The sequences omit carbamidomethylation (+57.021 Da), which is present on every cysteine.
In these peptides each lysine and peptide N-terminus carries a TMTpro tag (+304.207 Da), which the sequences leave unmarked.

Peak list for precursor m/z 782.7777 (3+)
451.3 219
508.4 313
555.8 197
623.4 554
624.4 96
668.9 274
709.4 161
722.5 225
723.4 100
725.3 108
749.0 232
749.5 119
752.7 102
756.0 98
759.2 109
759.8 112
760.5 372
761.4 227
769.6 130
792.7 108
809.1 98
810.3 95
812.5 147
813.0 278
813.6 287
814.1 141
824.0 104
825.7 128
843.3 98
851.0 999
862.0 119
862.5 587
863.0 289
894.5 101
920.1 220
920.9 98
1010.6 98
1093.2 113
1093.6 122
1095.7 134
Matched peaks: 451.3 (y1 +K) | 508.4 (y2 +G) | 623.4 (y3 +D) | 722.5 (y4 +V) | 1010.6 (y7 +CGA) | 555.8 (b4²⁺) | 668.9 (b6²⁺ +LL) | 749.0 (b7²⁺ +C) | 813.0 (b9²⁺ +GA) | 862.5 (b10²⁺ +V) | 920.1 (b11²⁺ +D) | 1093.6 (b4-NH3) | 624.4 (y3 iso1) | 723.4 (y4 iso1)
Candidate sequences:
1. EKEDLLCGAVDGK	high, 99%
Formula: C83[13C]21H175N19[15N]6O32S | Calculated mass: 2345.3082 Da | Precursor error: +1.3 ppm | Explained intensity: 43% | Cleavages seen: 7 of 12 | Order not shown by the fragments: E1-D4, G8-A9

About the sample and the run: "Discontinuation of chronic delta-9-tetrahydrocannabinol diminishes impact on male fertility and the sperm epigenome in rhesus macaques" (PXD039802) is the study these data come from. Sampled organism(s): Macaca mulatta. Sample conditions: run type: fraction series; material: seminal fluid; mixed conditions: pre-THC, moderate THC, heavy THC and post-discontinuation samples plus pooled reference. Digestion enzyme: trypsin. Measured on Orbitrap Fusion. Fragment masses are of low resolution, good to about 0.5 m/z.